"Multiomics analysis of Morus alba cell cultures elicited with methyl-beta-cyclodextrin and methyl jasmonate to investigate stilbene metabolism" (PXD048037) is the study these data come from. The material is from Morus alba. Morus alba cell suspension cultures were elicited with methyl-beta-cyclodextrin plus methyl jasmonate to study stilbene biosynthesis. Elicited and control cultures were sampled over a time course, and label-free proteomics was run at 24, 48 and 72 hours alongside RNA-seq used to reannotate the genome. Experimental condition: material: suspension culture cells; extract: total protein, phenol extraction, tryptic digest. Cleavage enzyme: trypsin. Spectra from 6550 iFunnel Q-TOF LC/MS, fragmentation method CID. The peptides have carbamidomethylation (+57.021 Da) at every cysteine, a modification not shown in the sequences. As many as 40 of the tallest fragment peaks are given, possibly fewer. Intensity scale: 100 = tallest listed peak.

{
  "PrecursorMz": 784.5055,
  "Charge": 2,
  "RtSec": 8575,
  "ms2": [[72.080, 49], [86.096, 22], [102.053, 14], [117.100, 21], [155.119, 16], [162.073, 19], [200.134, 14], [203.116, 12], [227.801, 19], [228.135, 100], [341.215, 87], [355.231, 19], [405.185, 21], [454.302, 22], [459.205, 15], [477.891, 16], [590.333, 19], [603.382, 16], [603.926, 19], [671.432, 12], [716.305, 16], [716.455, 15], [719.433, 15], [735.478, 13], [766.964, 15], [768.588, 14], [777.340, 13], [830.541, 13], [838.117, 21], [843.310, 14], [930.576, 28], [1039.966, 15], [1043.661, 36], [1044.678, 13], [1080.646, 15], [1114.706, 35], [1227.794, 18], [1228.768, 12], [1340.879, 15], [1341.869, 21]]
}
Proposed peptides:
#1 VQLLALTLLETIIK	confident, 99%
Calculated mass: 1566.9960 Da | Bond coverage: 7 of 13 | Neutral mass: 1566.996 Da
Peak assignments: {"603.382": "y5", "716.455": "y6 +L", "930.576": "y8 +TL", "1043.661": "y9 +L", "1114.706": "y10 +A", "1227.794": "y11 +L", "1340.879": "y12 +L", "228.135": "b2 +VQ", "341.215": "b3 +L", "454.302": "b4 +L", "72.080": "immonium V", "86.096": "immonium L/I"}